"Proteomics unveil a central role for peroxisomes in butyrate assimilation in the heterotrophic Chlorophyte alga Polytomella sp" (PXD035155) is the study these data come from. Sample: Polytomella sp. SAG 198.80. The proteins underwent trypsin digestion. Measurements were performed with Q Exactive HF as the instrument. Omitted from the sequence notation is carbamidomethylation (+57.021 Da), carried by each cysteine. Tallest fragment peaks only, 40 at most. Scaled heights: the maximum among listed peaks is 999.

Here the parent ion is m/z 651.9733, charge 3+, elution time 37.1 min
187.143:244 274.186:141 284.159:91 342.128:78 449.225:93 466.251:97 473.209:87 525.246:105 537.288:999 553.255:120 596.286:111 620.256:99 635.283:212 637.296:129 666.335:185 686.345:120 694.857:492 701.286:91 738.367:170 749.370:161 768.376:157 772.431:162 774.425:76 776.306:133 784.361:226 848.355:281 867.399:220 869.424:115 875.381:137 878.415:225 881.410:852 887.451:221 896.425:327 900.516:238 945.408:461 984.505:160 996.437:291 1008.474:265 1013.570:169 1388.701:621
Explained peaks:
- y5, 701.286
- y6, 848.355
- y7, 945.408
- y7 2+, 473.209
- b6, 553.255
- b7, 666.335
- b9, 896.425
- y6-CH4SO, 784.361
- y7-CH4SO, 881.410
- b8-H2O, 749.370
- b9-H2O, 878.415
Putative peptide: GVHGAMLTEIPFEYM[Oxidation]SR
Probability: 90%
Alternatives: none
Precursor mass error: -7.4 ppm
Cleavages seen: 6 of 16
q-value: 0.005
Source protein: Limiting CO2-inducible protein B/C beta carbonyic anhydrase domain-containing protein (PPAR00522_LOCUS7207, A0A7S0YBD0)
Observed mass: 1952.898 Da
Order not fixed by the main ion series: G1-M6, T8-E9, E13-R17